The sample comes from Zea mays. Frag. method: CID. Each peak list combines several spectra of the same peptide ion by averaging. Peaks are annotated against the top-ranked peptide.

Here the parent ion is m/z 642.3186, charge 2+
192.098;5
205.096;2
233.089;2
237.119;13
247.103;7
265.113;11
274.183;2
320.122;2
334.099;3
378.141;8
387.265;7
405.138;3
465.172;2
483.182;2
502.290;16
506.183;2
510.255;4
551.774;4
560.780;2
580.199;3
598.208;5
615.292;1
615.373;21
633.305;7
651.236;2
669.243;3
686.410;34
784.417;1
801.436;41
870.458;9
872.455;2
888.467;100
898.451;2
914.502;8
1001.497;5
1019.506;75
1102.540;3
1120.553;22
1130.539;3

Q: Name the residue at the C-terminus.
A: R (arginine).

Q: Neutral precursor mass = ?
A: That works out to 1282.623 Da: (m/z − 1.00728) × 2.

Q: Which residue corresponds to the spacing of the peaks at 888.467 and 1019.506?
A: They sit 131.039 apart, and that matches methionine (M) (residue mass 131.040).

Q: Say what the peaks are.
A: int TM-CO = 205.10 | int TM = 233.09 | a2 = 237.12 | b2-H2O = 247.10 | b2 = 265.11 | y2 = 274.18 | int TMS = 320.12 | int MSD = 334.10 | b3-H2O = 378.14 | y3 = 387.27 | int MSDA = 405.14 | b4-H2O = 465.17 | b4 = 483.18 | y4 = 502.29 | y9^2 = 510.26 | y10-H2O^2 = 551.77 | y10^2 = 560.78 | b5-H2O = 580.20 | b5 = 598.21 | y5 = 615.37 | precursor-H2O^2 = 633.31 | b6-H2O = 651.24 | b6 = 669.24 | y6 = 686.41 | y7-NH3 = 784.42 | y7 = 801.44 | y8-H2O = 870.46 | y8 = 888.47 | y9-H2O = 1001.50 | y9 = 1019.51 | y10-H2O = 1102.54 | y10 = 1120.55

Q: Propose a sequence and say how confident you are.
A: YTMSDAIDIVR
Match confidence: 0.99
Not ruled out: none